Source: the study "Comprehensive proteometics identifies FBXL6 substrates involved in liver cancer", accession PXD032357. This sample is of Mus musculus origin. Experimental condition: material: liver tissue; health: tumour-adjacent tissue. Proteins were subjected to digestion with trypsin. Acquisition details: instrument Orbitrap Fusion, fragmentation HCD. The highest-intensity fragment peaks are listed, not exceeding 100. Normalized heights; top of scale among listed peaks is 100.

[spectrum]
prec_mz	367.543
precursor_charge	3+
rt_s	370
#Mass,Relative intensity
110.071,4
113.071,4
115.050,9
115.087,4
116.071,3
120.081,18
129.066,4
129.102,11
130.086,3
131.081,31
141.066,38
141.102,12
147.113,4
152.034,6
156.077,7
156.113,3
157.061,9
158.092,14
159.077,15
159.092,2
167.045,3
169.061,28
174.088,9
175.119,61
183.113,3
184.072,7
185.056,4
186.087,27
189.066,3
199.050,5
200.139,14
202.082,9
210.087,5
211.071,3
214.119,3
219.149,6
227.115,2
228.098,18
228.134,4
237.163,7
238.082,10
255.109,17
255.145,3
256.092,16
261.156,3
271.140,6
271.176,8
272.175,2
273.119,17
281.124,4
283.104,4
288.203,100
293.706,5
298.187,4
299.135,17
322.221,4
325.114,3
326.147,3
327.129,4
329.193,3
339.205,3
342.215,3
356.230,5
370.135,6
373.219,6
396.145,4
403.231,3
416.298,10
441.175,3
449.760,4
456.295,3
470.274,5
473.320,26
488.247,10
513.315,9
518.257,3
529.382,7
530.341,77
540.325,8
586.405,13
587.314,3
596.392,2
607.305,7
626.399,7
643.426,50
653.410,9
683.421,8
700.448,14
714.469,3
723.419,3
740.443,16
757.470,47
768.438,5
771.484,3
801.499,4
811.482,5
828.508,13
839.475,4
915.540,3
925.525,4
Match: ANSANLK[GG]LR (0.99)
Molecular formula: C45H81N17O15
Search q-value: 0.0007
Precursor neutral mass: 1099.607 Da
Residues whose order the peaks leave open: A1-N2
Peak assignments:
SA-CO internal: 131.081
SA-H2O internal: 141.066
a2: 158.092
SA internal: 159.077
b2-NH3: 169.061
NS-CO internal: 174.088
y1: 175.119
NS-H2O internal: 184.072
b2: 186.087
NL-CO internal: 200.139
NS internal: 202.082
NL internal: 228.134
b3-H2O: 255.109
b3-NH3: 256.092
y2-NH3: 271.176
b3: 273.119
y2: 288.203
y4 2+: 322.221
b4-H2O: 326.147
b4-NH3: 327.129
LK[GG] internal: 356.230
b5-NH3: 441.175
y7-NH3 2+: 449.760
NLK[GG] internal: 470.274
y3-NH3: 513.315
y3: 530.341
y4-NH3: 626.399
y4: 643.426
y5-NH3: 740.443
y5: 757.470
y6-NH3: 811.482
y6: 828.508
y7: 915.540